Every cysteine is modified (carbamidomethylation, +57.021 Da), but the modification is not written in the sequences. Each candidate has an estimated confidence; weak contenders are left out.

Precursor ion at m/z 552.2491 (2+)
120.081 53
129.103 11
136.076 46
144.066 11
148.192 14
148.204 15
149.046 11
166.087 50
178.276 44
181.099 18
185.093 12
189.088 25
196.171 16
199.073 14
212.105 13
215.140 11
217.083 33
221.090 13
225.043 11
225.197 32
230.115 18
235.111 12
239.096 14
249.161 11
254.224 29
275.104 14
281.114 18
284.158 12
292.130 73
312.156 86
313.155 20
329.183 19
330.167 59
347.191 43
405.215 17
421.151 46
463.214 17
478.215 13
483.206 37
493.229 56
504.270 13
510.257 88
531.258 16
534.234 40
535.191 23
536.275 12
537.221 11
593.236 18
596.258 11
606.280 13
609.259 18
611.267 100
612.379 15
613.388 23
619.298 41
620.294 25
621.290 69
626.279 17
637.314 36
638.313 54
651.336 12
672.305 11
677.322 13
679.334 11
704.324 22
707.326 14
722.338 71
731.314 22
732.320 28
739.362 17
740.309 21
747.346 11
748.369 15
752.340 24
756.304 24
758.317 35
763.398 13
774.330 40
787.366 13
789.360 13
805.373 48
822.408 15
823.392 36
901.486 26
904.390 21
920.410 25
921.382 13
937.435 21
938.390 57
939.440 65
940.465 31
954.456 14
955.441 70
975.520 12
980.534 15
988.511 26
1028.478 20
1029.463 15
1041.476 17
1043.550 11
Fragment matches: 611.27 -> y5 | 510.26 -> c4 | 312.16 -> b3-18 | 292.13 -> internal YQ | 722.34 -> b6 | 955.44 -> c8 | 621.29 -> b5 | 330.17 -> b3 | 493.23 -> b4 | 638.31 -> c5 | 120.08 -> imm F | 166.09 -> y1 | 805.37 -> b7-18 | 136.08 -> imm Y | 347.19 -> c3 | 774.33 -> y6 | 483.21 -> y4 | 823.39 -> b7 | 758.32 -> z6 | 217.08 -> b2 | 920.41 -> b8-18 | 189.09 -> a2 | 704.32 -> b6-18 | 230.12 -> internal QT | 281.11 -> y2 | 739.36 -> c6 | 405.22 -> internal IYQ | 199.07 -> b2-18 | 921.38 -> b8-17 | 212.11 -> internal QT-18 | 215.14 -> internal TI | 596.26 -> z5+1
Potential peptides: {"DTIYQTTDF": 0.99}
Precursor mass error: +1.6 ppm
Backbone bonds with an ion: 7 of 8
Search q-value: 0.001
Protein match: Disintegrin and metalloproteinase domain-containing protein 10 (ADAM10, O14672)
Residues: 254-262
Species: Homo sapiens
Precursor neutral mass: 1102.484 Da
Order taken from the database: D1-T2

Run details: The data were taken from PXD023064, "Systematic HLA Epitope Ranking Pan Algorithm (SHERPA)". Sample from Homo sapiens. No enzymatic digestion preceded the measurement of these peptides. Recorded with EThcD fragmentation (instrument: Orbitrap Fusion Lumos).